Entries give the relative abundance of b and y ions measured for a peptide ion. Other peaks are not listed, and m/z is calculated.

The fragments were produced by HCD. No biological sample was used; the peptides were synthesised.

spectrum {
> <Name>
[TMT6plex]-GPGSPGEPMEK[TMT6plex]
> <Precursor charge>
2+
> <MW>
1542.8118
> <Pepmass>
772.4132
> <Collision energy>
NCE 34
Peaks
287.192; 390 = b1 | 376.276; 420 = y1 | 384.244; 20 = b2
441.266; 130 = b3 | 505.318; 130 = y2 | 508.768; 90 = y7^2+
528.298; 670 = b4 | 552.284; 20 = y8^2+ | 629.321; 130 = y10^2+
636.359; 50 = y3 | 682.372; 60 = b6 | 733.412; 1000 = y4
811.415; 600 = b7 | 862.454; 30 = y5 | 919.476; 60 = y6
1016.528; 450 = y7 | 1039.508; 40 = b9 | 1103.560; 40 = y8
1160.582; 30 = y9 | 1168.551; 100 = b10 | 1257.635; 120 = y10
}

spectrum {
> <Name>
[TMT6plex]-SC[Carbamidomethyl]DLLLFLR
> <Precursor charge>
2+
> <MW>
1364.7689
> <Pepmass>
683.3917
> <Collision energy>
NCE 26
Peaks
175.119; 530 = y1 | 288.203; 50 = y2 | 317.202; 110 = b1
435.271; 50 = y3 | 477.233; 40 = b2 | 548.355; 50 = y4
592.260; 1000 = b3 | 705.344; 120 = b4 | 774.524; 810 = y6
818.428; 240 = b5 | 889.551; 30 = y7 | 931.512; 320 = b6
1049.581; 80 = y8 | 1078.580; 210 = b7 | 1191.665; 180 = b8
}

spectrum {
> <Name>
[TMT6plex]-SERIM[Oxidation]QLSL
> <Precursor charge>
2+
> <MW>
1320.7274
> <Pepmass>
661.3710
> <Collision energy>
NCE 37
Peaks
132.102; 297 = y1 | 219.134; 1000 = y2 | 317.202; 156 = b1
332.218; 141 = y3 | 358.219; 203 = b4^2+ | 431.736; 219 = b5^2+
446.245; 453 = b2 | 495.766; 359 = b6^2+ | 552.308; 422 = b7^2+
595.824; 469 = b8^2+ | 602.346; 172 = b3 | 862.465; 78 = b5
990.524; 125 = b6 | 1103.608; 953 = b7
}

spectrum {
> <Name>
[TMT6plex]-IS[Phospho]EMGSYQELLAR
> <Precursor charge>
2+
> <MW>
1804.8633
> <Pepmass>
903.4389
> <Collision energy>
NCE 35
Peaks
175.119; 780 = y1 | 246.156; 160 = y2 | 343.254; 1000 = b1
359.240; 160 = y3 | 472.324; 610 = y4 | 510.253; 80 = b2
601.367; 160 = y5 | 639.295; 130 = b3 | 892.489; 180 = y7
979.521; 280 = y8 | 1036.542; 430 = y9 | 1167.583; 510 = y10
1296.625; 440 = y11
}

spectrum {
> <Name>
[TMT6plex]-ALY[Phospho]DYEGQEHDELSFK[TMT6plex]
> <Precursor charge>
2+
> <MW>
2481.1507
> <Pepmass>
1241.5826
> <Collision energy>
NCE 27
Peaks
301.207; 320 = b1 | 376.276; 630 = y1 | 414.291; 140 = b2
523.344; 320 = y2 | 610.376; 450 = y3 | 657.321; 200 = b3
723.460; 280 = y4 | 772.348; 1000 = b4 | 852.503; 800 = y5
935.411; 140 = b5 | 967.530; 230 = y6 | 1064.454; 470 = b6
1091.483; 130 = y15^2+ | 1104.589; 390 = y7 | 1249.534; 250 = b8
1378.577; 260 = b9 | 1418.711; 480 = y10 | 1630.662; 440 = b11
1710.817; 440 = y12
}

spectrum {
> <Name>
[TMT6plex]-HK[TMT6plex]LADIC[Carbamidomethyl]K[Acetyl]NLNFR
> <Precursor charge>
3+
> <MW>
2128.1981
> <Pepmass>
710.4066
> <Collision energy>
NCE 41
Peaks
175.119; 430 = y1 | 322.187; 160 = y2 | 362.747; 300 = b2^2+
367.229; 250 = b1 | 419.289; 150 = b3^2+ | 436.230; 70 = y3
454.808; 90 = b4^2+ | 512.321; 1000 = b5^2+ | 549.314; 70 = y4
568.863; 160 = b6^2+ | 648.879; 70 = b7^2+ | 663.357; 90 = y5
733.931; 80 = b8^2+ | 790.953; 200 = b9^2+ | 833.463; 90 = y6
881.995; 50 = y12^2+ | 978.050; 100 = b12^2+ | 993.493; 140 = y7
1023.635; 80 = b5 | 1106.578; 280 = y8 | 1221.604; 90 = y9
1292.642; 100 = y10 | 1405.726; 120 = y11
}

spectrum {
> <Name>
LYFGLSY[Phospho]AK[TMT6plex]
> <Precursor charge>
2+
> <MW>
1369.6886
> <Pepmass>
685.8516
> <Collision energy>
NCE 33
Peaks
277.155; 530 = b2 | 376.276; 420 = y1 | 389.191; 350 = y4^2+
424.223; 40 = b3 | 445.733; 220 = y5^2+ | 447.313; 500 = y2
474.244; 70 = y6^2+ | 481.245; 130 = b4 | 547.778; 230 = y7^2+
594.329; 10 = b5 | 629.310; 30 = y8^2+ | 690.343; 400 = y3
777.375; 1000 = y4 | 890.459; 180 = y5 | 947.480; 500 = y6
1094.548; 160 = y7
}

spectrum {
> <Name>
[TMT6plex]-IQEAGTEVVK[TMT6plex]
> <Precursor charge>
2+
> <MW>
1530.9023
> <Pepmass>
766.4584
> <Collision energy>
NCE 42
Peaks
343.254; 830 = b1 | 376.276; 1000 = y1 | 471.313; 550 = b2
475.344; 480 = y2 | 574.413; 300 = y3 | 600.355; 570 = b3
671.393; 260 = b4 | 703.455; 120 = y4 | 728.414; 240 = b5
804.503; 70 = y5 | 829.462; 200 = b6 | 861.524; 210 = y6
932.561; 150 = y7 | 958.504; 430 = b7 | 1057.573; 210 = b8
1061.604; 90 = y8 | 1156.641; 60 = b9 | 1189.663; 60 = y9
}